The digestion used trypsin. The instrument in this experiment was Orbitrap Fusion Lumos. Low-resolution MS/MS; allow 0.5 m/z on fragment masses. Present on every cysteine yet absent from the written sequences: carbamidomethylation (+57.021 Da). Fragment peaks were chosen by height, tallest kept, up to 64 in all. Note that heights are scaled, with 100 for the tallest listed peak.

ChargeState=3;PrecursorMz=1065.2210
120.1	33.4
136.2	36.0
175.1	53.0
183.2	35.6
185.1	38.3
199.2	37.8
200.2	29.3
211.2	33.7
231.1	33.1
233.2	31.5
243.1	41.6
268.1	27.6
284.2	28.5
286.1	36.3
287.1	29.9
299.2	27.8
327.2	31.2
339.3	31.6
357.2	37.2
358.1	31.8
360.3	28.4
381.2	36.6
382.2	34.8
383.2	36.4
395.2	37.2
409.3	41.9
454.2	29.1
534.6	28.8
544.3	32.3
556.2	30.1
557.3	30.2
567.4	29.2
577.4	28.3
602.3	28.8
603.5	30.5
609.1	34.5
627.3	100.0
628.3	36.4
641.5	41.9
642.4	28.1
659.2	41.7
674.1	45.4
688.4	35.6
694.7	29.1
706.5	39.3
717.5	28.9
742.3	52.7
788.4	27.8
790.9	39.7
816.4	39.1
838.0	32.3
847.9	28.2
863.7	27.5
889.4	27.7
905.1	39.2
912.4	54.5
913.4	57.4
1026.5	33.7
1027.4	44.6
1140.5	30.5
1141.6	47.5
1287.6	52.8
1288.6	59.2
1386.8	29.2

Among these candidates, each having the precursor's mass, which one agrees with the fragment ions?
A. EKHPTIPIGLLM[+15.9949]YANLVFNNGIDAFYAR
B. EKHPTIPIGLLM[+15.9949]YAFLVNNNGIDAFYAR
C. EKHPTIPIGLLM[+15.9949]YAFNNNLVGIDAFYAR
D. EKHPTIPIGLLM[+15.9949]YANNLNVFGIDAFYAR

Candidate A, EKHPTIPIGLLM[+15.9949]YANLVFNNGIDAFYAR.

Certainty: very high
Peak labels:
627.3 y5+
912.4 y8+
175.1 y1+
1287.6 y11+
742.3 y6+
1141.6 b20++
674.1 b12++
1027.4 b18++
409.3 y3+
790.9 b14++
706.5 b6+
395.2 b3+
628.3 y5+ isotope
136.2 immonium Y
688.4 b6-H2O+
1026.5 y9+
120.1 immonium F
603.5 b16+++
1140.5 y10+
556.2 y4+
1386.8 y12+
847.9 b15++